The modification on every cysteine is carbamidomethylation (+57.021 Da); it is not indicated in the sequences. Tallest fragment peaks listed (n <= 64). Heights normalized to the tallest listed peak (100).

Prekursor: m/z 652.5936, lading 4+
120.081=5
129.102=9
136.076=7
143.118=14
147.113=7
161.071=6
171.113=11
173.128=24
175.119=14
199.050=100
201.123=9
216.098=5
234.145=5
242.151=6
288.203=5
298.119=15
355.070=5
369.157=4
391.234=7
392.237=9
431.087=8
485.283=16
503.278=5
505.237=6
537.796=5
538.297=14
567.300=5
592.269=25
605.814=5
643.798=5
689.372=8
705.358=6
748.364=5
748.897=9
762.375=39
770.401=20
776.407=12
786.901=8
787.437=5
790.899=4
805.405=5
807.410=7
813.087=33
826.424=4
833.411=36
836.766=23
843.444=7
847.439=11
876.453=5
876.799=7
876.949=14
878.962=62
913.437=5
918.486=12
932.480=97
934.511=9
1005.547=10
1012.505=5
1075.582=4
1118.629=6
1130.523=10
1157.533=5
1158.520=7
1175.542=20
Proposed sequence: VAQGIREEEVSYQLAFNKQELR (prob. 0.99)
Modified residues: none
Chemical formula: C114H183N33O37
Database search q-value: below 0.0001
Source protein: Exocyst complex component 1 (EXOC1, Q9NV70)
Protein positions: 789-810
Precursor neutral mass: 2606.345 Da
Order taken from the database: G4-E9, S11-Q13, N17-E20
Marked peaks: 120.081 Imm-F, 136.076 Imm-Y, 143.118 a2, 171.113 b2, 175.119 y1, 288.203 y2, 503.278 y8^2, 748.897 y12^2, 770.401 y19^3, 787.437 y6, 813.087 y20^3, 836.766 y21^3, 934.511 y7, 1005.547 y8, 1012.505 b9, 1118.629 y9

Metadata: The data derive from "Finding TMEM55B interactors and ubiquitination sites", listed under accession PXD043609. The specimen is from Homo sapiens. The sample: strain: U2OS; material: cells; genotype: overexpression of TMEM55B-GFP; extract: GFP immunoprecipitation, gel bands. Cleavage enzyme: trypsin. For these measurements the instrument was Orbitrap Fusion Lumos and fragmentation was done by HCD.